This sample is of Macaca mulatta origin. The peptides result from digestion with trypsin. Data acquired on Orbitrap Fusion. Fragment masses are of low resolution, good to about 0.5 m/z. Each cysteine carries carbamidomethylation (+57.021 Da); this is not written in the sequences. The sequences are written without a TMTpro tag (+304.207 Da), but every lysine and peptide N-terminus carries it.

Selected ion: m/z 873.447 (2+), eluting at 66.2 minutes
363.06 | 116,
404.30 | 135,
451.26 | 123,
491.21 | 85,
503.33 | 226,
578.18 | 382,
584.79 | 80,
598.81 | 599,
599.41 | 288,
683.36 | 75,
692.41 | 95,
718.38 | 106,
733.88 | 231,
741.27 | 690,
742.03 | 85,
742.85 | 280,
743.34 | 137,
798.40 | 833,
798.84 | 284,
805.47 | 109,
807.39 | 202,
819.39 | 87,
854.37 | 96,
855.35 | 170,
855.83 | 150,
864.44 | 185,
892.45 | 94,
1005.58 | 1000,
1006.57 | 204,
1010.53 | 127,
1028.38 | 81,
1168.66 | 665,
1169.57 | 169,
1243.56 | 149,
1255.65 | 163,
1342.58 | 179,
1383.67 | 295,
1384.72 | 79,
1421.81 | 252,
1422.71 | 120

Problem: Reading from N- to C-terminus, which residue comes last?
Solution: Residue: asparagine (N).

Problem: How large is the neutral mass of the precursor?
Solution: 1744.879 Da, found by subtracting 1.00728 from the m/z and multiplying the difference by 2.

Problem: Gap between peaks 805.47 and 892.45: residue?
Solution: The two peaks differ by 86.98; this matches serine (S), residue mass 87.03.

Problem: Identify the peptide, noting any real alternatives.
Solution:
#1 VVSQSSIYSQTEN [99%]

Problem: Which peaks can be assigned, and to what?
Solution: 363.06 = y3; 491.21 = y4; 578.18 = y5; 741.27 = y6; 854.37 = y7; 1028.38 = y9; 1243.56 = y11; 1342.58 = y12; 404.30 = b1; 503.33 = b2; 718.38 = b4; 805.47 = b5; 892.45 = b6; 1005.58 = b7; 1168.66 = b8; 584.79 = b8++; 1255.65 = b9; 1383.67 = b10; 1006.57 = b7 M+1; 1169.57 = b8 M+1; 1384.72 = b10 M+1

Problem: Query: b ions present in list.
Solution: b1, b2, b4, b5, b6, b7, b8, b9 and b10.